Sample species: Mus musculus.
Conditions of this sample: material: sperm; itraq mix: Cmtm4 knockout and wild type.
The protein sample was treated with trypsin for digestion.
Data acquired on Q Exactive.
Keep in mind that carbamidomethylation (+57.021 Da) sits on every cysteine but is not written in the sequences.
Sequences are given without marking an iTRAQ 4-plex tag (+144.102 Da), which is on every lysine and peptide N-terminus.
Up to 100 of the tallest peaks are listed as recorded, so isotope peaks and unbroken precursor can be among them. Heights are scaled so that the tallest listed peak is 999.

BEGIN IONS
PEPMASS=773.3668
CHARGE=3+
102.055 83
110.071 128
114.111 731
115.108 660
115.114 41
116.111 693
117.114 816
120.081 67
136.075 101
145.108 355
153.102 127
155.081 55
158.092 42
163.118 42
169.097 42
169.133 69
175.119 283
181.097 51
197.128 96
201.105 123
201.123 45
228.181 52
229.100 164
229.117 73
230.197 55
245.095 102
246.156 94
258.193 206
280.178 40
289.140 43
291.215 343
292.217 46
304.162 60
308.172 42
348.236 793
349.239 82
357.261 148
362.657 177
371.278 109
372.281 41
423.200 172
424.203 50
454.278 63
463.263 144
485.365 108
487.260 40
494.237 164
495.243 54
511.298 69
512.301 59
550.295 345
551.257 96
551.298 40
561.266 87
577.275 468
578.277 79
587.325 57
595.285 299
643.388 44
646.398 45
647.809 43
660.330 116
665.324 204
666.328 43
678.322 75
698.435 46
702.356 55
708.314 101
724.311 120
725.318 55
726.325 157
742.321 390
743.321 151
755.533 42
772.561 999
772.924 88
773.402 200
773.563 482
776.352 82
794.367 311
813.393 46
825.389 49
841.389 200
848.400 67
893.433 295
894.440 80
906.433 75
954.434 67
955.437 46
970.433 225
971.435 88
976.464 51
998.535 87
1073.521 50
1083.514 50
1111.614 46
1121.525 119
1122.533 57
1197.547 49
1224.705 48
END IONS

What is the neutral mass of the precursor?
Result 2317.079 Da; calc: (m/z − 1.00728) × 3.

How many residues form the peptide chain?
Peptide length = 18 residues.

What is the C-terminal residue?
K, lysine.

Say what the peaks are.
y1 +K	291.215
y2 +G	348.236
y3 +D	463.263
y4 +S	550.295
y5 +D	665.324
y6 +E	794.367
y7 +V	893.433
y9 +PM	1121.525
y9++	561.266
b1 +Y	308.172
b2 +D	423.200
b3 +A	494.237
b4 +T	595.285
b5 +M[Oxidation]	742.321
b6 +V	841.389
b7 +E	970.433
b8 +I	1083.514
b9 +N	1197.547
y6-H2O	776.352
b4-H2O	577.275
b5-CH4SO	678.322
b5-H2O	724.311
b7-CH4SO	906.433
a1	280.178
a6	813.393
int(PM-CO)	201.105
int(VE-CO)	201.123
int(PM)	229.100
int(VE)	229.117
Imm-E	102.055
Imm-Y	136.075
cleaved tag	145.108
tag reporter	114.111
tag reporter	115.108
tag reporter	115.114
tag reporter	116.111
tag reporter	117.114
y1 iso1	292.217
y2 iso1	349.239
b2 iso1	424.203
b3 iso1	495.243
y4 iso1	551.298
b4-H2O iso1	578.277
y5 iso1	666.328
b5-H2O iso1	725.318
b5 iso1	743.321
y7 iso1	894.440
b7 iso1	971.435
y9 iso1	1122.533

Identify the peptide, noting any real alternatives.
YDATM[Oxidation]VEINPMVEDSDGK (prob. 0.99)

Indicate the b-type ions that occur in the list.
b1, b2, b3, b4, b5, b6, b7, b8 and b9.

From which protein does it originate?
Succinate--CoA ligase [ADP-forming] subunit beta, mitochondrial (Sucla2, Q9Z2I9), residues 250 to 267.

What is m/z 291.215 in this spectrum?
What appears at m/z 291.215 is y1, namely the last residue (K), charge 1+.

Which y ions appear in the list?
y1, y2, y3, y4, y5, y6, y7 and y9.